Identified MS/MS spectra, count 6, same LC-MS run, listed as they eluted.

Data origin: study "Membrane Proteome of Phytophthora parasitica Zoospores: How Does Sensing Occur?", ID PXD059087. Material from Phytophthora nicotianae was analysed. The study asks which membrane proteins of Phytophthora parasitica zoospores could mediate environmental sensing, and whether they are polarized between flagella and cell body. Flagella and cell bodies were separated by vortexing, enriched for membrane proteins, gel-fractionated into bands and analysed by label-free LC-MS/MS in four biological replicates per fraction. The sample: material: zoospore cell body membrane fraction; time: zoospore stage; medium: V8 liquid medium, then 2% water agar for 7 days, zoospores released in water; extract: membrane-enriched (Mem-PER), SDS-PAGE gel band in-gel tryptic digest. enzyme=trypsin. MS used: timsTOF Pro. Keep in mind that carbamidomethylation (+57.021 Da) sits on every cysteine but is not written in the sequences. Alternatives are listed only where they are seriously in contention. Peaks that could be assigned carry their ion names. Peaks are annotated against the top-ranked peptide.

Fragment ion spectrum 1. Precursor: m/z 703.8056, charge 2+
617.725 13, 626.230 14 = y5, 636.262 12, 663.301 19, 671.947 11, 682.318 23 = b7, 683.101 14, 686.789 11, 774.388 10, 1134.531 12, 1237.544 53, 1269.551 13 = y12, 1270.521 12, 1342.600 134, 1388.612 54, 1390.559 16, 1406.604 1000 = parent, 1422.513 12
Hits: {"HSDSGVVVCDGM[Oxidation]K": 0.90}
Monoisotopic mass: 1405.5966 Da | Intensity explained: 73%

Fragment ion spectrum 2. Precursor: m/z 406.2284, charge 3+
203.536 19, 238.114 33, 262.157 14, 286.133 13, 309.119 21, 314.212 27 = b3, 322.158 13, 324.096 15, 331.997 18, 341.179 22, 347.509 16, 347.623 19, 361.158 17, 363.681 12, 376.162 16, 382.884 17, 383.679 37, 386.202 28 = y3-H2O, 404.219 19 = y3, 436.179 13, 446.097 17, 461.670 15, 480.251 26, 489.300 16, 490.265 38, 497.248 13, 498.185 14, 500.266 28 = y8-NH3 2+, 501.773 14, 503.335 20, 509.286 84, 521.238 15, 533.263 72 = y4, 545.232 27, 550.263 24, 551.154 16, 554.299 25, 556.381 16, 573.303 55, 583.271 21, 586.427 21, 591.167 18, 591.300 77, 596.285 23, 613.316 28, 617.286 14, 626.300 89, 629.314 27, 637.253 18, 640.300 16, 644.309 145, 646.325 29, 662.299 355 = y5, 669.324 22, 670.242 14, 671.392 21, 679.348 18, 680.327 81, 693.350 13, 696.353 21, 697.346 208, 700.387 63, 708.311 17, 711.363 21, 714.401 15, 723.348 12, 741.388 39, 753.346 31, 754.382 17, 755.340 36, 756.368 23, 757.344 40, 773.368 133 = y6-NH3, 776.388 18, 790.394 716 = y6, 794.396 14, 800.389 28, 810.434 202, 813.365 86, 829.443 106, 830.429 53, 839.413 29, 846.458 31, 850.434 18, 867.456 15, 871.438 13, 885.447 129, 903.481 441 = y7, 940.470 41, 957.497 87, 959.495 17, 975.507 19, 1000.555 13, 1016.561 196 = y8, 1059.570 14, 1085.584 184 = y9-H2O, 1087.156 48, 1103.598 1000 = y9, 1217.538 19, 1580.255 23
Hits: {"LSLLKEEEQK": 0.98}
Monoisotopic mass: 1215.6711 Da | Intensity explained: 52%

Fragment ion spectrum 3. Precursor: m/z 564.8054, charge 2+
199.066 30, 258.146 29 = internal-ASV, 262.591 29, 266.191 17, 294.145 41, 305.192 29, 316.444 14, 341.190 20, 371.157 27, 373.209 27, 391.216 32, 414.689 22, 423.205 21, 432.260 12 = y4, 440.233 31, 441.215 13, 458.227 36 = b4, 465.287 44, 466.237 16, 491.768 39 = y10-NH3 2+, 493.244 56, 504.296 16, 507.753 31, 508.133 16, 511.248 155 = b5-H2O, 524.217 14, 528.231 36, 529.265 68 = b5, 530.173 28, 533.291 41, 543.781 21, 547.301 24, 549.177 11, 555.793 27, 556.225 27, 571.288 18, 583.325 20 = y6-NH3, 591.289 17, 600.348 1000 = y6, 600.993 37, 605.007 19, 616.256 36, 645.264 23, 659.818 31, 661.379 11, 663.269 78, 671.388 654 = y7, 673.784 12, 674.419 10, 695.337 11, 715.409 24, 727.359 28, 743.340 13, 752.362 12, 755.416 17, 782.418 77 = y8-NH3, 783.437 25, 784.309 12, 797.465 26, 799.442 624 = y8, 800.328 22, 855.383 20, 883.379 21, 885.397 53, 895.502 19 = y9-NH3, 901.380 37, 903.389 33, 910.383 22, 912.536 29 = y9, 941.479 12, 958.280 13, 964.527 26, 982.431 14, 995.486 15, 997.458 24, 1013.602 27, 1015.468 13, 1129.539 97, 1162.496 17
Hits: {"ESLQAPASVAR": 0.99}
Monoisotopic mass: 1127.5935 Da | Intensity explained: 62% | Species: Phytophthora nicotianae

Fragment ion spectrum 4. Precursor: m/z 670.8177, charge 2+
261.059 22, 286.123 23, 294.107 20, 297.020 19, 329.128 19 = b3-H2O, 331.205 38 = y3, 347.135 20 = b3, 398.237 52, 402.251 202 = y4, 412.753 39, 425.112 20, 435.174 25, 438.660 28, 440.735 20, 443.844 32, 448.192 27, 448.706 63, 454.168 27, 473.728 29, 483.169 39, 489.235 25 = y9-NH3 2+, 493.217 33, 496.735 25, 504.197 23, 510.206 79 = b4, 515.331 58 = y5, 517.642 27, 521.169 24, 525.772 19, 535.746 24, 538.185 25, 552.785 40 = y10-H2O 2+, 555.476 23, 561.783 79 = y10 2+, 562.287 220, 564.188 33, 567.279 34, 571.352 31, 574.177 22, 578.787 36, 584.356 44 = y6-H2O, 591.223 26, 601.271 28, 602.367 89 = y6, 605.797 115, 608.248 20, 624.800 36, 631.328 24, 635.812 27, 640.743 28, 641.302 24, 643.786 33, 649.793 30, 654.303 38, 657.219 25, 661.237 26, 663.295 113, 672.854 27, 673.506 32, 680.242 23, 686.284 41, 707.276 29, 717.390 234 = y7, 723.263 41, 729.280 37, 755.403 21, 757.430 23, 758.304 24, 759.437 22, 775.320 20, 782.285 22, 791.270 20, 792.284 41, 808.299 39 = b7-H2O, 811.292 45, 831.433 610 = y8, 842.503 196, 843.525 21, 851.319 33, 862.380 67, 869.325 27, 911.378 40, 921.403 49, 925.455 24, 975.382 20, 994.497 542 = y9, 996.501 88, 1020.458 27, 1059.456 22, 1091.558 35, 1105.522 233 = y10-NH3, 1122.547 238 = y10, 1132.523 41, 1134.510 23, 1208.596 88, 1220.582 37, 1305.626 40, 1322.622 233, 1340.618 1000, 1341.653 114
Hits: {"MSQYNDSIAGVR": 0.99}
Monoisotopic mass: 1339.6190 Da | Intensity explained: 37%

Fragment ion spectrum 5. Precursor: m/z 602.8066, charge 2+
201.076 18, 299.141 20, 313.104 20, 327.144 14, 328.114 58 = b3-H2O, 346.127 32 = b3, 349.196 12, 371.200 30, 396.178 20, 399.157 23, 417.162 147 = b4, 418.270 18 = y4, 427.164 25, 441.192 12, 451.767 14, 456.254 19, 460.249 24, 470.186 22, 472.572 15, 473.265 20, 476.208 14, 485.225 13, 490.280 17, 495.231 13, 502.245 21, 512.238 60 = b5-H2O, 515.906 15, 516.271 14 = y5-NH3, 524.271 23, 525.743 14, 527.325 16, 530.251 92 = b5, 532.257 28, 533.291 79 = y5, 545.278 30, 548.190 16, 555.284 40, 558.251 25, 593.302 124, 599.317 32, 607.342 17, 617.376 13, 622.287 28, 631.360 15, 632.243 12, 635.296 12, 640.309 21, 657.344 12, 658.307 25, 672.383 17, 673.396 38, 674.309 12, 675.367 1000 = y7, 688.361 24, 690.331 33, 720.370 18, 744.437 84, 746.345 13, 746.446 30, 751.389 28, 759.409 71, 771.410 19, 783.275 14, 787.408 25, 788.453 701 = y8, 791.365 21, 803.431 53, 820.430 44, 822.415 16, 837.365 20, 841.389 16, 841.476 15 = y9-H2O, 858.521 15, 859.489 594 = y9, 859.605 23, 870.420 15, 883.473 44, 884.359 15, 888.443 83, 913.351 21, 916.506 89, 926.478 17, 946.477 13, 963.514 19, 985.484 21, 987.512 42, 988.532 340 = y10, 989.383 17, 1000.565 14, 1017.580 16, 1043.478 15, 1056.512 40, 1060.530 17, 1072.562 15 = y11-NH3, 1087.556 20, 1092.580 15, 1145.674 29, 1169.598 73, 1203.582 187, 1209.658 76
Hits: {"DTEALAADLASK": 0.99}
Monoisotopic mass: 1203.5983 Da | Intensity explained: 57%

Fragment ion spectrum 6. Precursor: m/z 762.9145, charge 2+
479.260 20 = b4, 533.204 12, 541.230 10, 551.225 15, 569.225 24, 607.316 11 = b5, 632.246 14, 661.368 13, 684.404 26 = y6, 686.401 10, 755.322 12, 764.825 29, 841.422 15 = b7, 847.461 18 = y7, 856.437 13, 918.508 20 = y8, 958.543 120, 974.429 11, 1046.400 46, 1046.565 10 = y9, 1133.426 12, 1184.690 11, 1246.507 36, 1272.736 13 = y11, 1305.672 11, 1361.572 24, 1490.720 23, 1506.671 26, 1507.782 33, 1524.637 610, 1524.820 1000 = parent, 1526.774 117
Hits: {"HDLLQAYPILEGR": 0.90}
Monoisotopic mass: 1523.8096 Da | Intensity explained: 48%